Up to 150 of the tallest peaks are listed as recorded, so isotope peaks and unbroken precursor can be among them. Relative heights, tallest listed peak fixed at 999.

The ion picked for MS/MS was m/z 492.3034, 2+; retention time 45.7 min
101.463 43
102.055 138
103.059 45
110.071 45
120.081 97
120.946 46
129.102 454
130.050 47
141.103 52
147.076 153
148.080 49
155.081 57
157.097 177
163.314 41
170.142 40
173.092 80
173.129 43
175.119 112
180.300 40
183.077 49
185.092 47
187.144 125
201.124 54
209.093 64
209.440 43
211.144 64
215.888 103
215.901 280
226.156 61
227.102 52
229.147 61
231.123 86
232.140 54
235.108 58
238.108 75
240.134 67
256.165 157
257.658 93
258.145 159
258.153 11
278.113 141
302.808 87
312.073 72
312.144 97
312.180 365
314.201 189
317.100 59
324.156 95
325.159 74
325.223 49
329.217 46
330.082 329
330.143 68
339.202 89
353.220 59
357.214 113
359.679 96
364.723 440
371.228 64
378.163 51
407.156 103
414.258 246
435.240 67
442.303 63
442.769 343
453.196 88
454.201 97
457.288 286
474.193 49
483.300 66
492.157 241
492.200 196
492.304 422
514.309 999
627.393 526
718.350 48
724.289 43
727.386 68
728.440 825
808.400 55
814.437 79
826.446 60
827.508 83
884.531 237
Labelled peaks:
m/z 175.119: y(1)
m/z 232.140: y(2)
m/z 457.288: y(4)
m/z 514.309: y(5)
m/z 257.658: y(5)^2+
m/z 627.393: y(6)
m/z 314.201: y(6)^2+
m/z 728.440: y(7)
m/z 364.723: y(7)^2+
m/z 827.508: y(8)
m/z 414.258: y(8)^2+
m/z 884.531: y(9)
m/z 442.769: y(9)^2+
m/z 157.097: b(2)
m/z 256.165: b(3)
m/z 357.214: b(4)
m/z 339.202: b(4)-H2O
m/z 129.102: a(2)
m/z 329.217: a(4)
m/z 483.300: prec-H2O^2+
m/z 492.304: prec^2+
m/z 155.081: internal GP
m/z 173.129: internal VT-CO
m/z 201.124: internal VT
m/z 226.156: internal PK
m/z 240.134: internal GVT-H2O
m/z 258.145: internal GVT
m/z 371.228: internal GVTL
ID: VGVTLGPKGR, very high
PTMs: none
Chemical formula: C43H78N14O12
Calculated monoisotopic mass: 982.5924 Da
Explained intensity: 57%
Neutral mass: 982.592 Da
Cleavage: one end was not made by the enzyme
Order not shown by the fragments: P7-K8

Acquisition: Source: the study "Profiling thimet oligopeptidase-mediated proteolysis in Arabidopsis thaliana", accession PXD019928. The sample is from Arabidopsis thaliana. Leaves ground in liquid N2, extracted with 10% TCA in acetone; peptides isolated by SCX SPE, desalted on C18; nanoLC on HSS T3 C18, 5-40% acetonitrile gradient; Q Exactive HF-X positive mode, top-20 DDA HCD. Conditions of this sample: strain: Col-0; material: leaf (rosette); time: 6 weeks; extract: TCA/acetone extract, SCX peptide enrichment. The protein sample was treated with trypsin for digestion. Instrument = Q Exactive HF-X.